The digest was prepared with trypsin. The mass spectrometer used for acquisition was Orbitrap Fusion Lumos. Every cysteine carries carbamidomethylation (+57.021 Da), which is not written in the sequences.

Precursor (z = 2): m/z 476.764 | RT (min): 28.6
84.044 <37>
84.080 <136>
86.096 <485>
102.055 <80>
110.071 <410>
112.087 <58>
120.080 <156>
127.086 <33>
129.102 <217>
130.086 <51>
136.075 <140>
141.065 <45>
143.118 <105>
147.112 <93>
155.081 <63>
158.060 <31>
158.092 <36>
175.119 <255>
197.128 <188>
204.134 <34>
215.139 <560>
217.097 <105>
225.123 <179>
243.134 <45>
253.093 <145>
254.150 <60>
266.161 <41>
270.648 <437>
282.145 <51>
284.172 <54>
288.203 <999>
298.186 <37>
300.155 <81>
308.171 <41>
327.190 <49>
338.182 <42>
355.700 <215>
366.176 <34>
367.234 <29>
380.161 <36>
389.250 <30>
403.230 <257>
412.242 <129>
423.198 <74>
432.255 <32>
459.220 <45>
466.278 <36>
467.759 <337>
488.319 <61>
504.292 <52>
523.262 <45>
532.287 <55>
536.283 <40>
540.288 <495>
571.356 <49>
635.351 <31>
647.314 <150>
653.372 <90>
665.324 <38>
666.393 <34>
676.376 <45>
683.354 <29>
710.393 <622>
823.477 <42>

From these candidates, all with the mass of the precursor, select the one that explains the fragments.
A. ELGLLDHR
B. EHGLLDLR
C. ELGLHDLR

C
Tally of matched b and y ions: 11 for A, 6 for B and 14 for C.

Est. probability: 99%
Assignments: E-H2O immonium (84.044), L/I immonium (86.096), a1 (102.055), H immonium (110.071), R-NH3 immonium (112.087), y1-NH3 (158.092), y1 (175.119), a2 (215.139), b2-H2O (225.123), b2 (243.134), internal HD (253.093), y4^2+ (270.648), b3-H2O (282.145), y2 (288.203), b3 (300.155), internal GLH (308.171), y5^2+ (327.190), y6^2+ (355.700), internal LHD (366.176), y3 (403.230), y7^2+ (412.242), internal GLHD (423.198), precursor-H2O^2+ (467.759), y4-NH3 (523.262), b5-H2O (532.287), y4 (540.288), b6-H2O (647.314), y5 (653.372), b6 (665.324), y6 (710.393), y7 (823.477)